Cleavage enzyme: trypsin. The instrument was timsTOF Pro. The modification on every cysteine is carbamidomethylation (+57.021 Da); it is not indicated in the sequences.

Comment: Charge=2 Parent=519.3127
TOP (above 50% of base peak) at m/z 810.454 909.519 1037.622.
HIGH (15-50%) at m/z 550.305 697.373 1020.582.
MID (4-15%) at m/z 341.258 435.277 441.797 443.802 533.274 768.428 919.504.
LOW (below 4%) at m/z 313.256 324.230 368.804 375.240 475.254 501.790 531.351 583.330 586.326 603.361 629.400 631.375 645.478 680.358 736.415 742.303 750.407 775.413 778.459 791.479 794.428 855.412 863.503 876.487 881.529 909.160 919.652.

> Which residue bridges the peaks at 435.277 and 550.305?
The residue mass of aspartate (D) is 115.027, which matches the gap of 115.028.

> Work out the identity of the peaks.
- 435.277: y3 +FLR
- 550.305: y4 +D
- 697.373: y5 +F
- 810.454: y6 +L
- 909.519: y7 +V
- 341.258: b3 +KVL
- 603.361: b5 +FD
- 750.407: b6 +F
- 863.503: b7 +L
- 533.274: y4-NH3
- 680.358: y5-NH3
- 324.230: b3-NH3
- 586.326: b5-NH3
- 313.256: a3
- 1037.622: prec

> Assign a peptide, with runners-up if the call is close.
KVLFDFLR - 0.99

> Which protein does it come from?
Ribonuclease G (SAMN05444388_101402, A0A1M5GG77), residues 408 to 415; number of other genes with the same peptide: 1.

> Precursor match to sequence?
m/z (calc) = 519.3108; error = +3.8 ppm.

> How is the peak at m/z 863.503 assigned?
The peak at m/z 863.503 is the ion b7, which here means the first 7 residues (KVLFDFL), charge 1+.

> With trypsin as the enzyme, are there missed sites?
1, after K1.